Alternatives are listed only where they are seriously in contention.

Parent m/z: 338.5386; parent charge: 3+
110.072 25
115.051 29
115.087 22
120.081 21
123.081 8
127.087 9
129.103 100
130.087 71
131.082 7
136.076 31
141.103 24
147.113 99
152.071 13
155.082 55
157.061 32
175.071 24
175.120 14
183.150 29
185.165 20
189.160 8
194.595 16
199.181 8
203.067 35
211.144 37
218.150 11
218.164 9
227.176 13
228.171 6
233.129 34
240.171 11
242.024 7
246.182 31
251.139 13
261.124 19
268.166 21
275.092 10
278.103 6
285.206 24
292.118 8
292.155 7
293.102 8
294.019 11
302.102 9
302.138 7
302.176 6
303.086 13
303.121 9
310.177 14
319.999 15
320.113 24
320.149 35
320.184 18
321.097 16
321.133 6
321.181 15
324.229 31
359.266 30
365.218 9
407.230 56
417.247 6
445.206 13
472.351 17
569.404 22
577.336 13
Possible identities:
  SDK(gg)PLLVK (99%)
PTMs: a diglycine remnant of ubiquitin on K3
Calculated monoisotopic mass: 1012.5917 Da
Backbone bonds with an ion: 6 of 7
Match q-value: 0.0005
Taxon: Homo sapiens
Measured neutral mass: 1012.594 Da
Residues the ladder does not order: S1-D2
Ion assignments: 129.103 = y1-H2O, 130.087 = y1-NH3, 147.113 = y1, 175.071 = a2, 203.067 = b2, 228.171 = y2-H2O, 246.182 = y2, 285.206 = y5²⁺, 324.229 = internal PLL, 359.266 = y3, 445.206 = b3, 472.351 = y4, 569.404 = y5

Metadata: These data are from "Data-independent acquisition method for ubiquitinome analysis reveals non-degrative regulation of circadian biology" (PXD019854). Sample from Homo sapiens. Sample details: strain: U2OS; material: cells; treatment: MG132 (proteasome inhibitor); dose: 10 µM; time: 4 h; medium: DMEM with 10% fetal bovine serum; extract: diGly (K-ε-GG) antibody enrichment; fraction: pool P1. The protein sample was treated with trypsin for digestion. The peptide ions were fragmented by HCD; the mass spectrometer was Q Exactive.